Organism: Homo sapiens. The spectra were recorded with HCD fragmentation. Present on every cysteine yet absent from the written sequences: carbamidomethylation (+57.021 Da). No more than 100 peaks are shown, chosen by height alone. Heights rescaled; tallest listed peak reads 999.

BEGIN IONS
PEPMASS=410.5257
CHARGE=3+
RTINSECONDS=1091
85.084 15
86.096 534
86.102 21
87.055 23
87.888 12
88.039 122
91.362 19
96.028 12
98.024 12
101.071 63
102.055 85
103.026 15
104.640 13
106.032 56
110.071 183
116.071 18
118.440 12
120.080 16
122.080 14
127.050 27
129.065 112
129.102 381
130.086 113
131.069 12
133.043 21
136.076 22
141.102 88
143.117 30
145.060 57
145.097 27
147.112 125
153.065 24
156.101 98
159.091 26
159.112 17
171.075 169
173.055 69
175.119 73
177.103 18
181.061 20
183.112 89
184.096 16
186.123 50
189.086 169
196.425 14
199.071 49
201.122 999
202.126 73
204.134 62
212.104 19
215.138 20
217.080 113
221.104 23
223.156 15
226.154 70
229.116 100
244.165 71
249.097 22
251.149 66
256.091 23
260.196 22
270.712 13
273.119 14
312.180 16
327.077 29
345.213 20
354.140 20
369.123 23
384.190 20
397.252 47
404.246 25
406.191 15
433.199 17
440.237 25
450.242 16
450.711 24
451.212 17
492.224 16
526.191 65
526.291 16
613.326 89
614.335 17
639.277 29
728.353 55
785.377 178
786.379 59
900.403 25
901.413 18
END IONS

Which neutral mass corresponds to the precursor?
The calculation (m/z − 1.00728) × 3 returns 1228.555 Da.

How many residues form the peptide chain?
The peptide has 11 residues.

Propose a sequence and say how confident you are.
DITDGN[+0.9840]SEHLK
How sure: confident

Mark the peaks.
86.096: imm. L/I, 88.039: a1, 102.055: imm. E, 110.071: imm. H, 129.102: y1-H2O, 130.086: y1-NH3, 145.060: int(DG-CO), 147.112: y1, 173.055: int(DG), 189.086: int(TD-CO), 199.071: int(TD-H2O), 201.122: a2, 202.126: a2+i, 215.138: int(IT), 217.080: int(TD), 223.156: int(HL-CO), 229.116: b2, 251.149: int(HL), 260.196: y2, 354.140: int(SEH), 384.190: y7-H2O^2, 397.252: y3, 450.711: y8^2, 451.212: y8^2+i, 492.224: y9-H2O^2, 526.291: y4, 613.326: y5, 614.335: y5+i, 728.353: y6, 785.377: y7, 786.379: y7+i, 900.403: y8, 901.413: y8+i

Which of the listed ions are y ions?
y1, y2, y3, y4, y5, y6, y7 and y8.

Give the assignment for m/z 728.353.
At m/z 728.353: y6, corresponding to the last 6 residues (NSEHLK), charge 1+.

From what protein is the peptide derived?
Vesicular integral-membrane protein VIP36 (LMAN2, Q12907), residues 45 to 55.

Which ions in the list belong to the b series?
b2.